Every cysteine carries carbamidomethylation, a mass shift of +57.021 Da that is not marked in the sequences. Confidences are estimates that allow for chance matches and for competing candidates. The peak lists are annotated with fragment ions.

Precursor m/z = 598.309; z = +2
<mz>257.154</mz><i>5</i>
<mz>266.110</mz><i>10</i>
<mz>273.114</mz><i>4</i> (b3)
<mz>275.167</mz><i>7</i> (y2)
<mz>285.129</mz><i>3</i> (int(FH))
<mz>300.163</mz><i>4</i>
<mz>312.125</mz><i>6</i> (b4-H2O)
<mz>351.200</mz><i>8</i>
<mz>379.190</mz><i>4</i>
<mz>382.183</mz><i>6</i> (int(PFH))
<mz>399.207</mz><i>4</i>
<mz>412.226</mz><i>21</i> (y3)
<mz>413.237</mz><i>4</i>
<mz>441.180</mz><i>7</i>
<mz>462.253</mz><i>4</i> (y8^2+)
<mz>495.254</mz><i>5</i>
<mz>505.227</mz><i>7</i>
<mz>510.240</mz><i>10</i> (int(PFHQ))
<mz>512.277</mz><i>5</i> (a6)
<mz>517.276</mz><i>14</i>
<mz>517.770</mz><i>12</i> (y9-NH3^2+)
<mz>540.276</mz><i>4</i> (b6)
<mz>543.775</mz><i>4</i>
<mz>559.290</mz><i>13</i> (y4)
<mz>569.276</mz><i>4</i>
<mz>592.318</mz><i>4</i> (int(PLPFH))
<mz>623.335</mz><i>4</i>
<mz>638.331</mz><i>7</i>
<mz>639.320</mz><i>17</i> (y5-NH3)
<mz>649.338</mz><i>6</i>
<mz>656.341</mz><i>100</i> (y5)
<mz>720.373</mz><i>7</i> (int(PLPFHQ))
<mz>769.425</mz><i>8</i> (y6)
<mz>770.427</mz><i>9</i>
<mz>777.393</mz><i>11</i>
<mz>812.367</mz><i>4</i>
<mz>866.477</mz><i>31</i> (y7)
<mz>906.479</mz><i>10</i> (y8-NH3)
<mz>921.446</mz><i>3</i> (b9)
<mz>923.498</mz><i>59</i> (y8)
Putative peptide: GSQGPLPFHQK
Match confidence: secure
Lower-ranked matches: none close
Modifications: none | Calculated monoisotopic mass: 1194.6146 Da | Explained intensity: 74% | Cleavages seen: 7 of 10 | Observed mass: 1194.603 Da

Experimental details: Sample conditions: organism: Macaca fascicularis; material: sperm. The digest was prepared with trypsin. Mass spectrometer used: timsTOF Pro.